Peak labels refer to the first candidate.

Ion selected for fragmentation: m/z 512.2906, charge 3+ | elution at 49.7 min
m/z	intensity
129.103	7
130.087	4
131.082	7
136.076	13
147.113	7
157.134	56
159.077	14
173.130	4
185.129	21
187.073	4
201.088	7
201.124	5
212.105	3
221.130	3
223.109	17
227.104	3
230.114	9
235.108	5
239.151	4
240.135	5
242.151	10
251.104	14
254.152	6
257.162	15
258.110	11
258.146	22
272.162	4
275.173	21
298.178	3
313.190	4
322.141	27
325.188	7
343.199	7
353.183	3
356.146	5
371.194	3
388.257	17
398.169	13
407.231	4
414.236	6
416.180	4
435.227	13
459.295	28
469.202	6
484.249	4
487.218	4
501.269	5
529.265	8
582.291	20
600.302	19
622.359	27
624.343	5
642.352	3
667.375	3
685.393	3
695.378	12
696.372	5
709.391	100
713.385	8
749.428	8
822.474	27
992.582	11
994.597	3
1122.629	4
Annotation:
129.103  y1-H2O
130.087  y1-NH3
131.082  SA-CO internal
136.076  immonium Y
147.113  y1
157.134  a2
159.077  SA internal
173.130  LS-CO internal
185.129  b2
187.073  EG internal
201.088  AE internal
201.124  LS internal
212.105  SAA-H2O internal
223.109  SY-CO internal
230.114  SAA internal
235.108  YA internal
242.151  IQ internal
251.104  SY internal
254.152  b3-H2O
257.162  y2-H2O
258.110  AEG internal
258.146  y2-NH3
272.162  b3
275.173  y2
313.190  AIQ internal
322.141  SYA internal
325.188  b4-H2O
343.199  b4
371.194  AEGL internal
388.257  y3
414.236  b5
435.227  ISYA internal
459.295  y4
582.291  b7-H2O
600.302  b7
622.359  y5
685.393  a8
695.378  b8-H2O
709.391  y6
713.385  b8
822.474  y7
992.582  y9
Rank 1: ALSAAEGLISYAIQK (secure, 99%)
Modified residues: none; Elemental formula: C69H115N17O22; Precursor neutral mass: 1533.850 Da

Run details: Source species: Homo sapiens. Tandem mass spectra were obtained by HCD.